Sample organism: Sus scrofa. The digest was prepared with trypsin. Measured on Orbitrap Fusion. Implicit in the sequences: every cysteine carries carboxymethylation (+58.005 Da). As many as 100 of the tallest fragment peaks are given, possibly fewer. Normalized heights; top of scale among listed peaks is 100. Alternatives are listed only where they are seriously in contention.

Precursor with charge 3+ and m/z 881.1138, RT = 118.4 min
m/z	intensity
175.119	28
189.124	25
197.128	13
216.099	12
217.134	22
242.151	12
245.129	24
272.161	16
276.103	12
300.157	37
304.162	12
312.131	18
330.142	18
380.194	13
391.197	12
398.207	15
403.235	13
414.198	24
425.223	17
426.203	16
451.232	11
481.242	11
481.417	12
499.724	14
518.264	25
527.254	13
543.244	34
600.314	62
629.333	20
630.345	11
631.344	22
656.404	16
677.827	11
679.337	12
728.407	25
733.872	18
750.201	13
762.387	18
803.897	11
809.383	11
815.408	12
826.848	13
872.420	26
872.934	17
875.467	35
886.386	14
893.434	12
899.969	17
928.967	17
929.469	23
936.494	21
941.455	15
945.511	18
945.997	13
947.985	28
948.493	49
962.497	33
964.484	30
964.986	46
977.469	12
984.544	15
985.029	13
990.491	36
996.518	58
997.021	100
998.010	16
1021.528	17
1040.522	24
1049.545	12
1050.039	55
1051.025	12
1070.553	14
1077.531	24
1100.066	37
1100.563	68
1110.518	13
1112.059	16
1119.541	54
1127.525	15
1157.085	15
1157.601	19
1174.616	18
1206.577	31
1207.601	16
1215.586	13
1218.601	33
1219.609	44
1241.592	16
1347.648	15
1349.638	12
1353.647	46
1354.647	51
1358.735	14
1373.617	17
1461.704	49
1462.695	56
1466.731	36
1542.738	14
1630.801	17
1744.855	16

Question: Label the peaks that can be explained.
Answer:
y1 +R 175.119
y6 600.314
y7 +K 728.407
y8 +F 875.467
y9 +S 962.497
y10 +N(+0.98) 1077.531
y11 +E 1206.577
y12 +F 1353.647
y13 +I 1466.731
y13(2+) 733.872
y14(2+) +Y 815.408
y15(2+) +N 872.420
y16(2+) +L 928.967
y17(2+) +A 964.484
y19(2+) +GL 1049.545
y20(2+) +T 1100.066
b4 330.142
b19(2+) 1021.528
y19-H2O(2+) 1040.522
b4-H2O 312.131
b5-H2O 425.223
b5-NH3 426.203
b6-NH3 527.254
b12-H2O 1157.601
internal-GLA 242.151
internal-LTG 272.161
internal-LNY 391.197
y16(2+) isotope 929.469
y17(2+) isotope 964.986
y20(2+) isotope 1100.563
y12 isotope 1354.647

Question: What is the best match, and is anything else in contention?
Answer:
- GGNTLTGLALNYIFEN(+0.98)SFKPEAGAR (0.98)

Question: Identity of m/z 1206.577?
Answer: Identity of m/z 1206.577: y11 - the last 11 residues (ENSFKPEAGAR), charge 1+.

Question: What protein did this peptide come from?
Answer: Collagen alpha-1(XIV) chain (A0A480LFD9), residues 251 to 275; it is shared, with other genes numbering 30.

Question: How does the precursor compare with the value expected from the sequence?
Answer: The error is +0.5 ppm relative to the theoretical m/z of 881.1134.

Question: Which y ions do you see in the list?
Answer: y1, y6, y7, y8, y9, y10, y11, y12, y13, y14, y15, y16, y17, y19 and y20.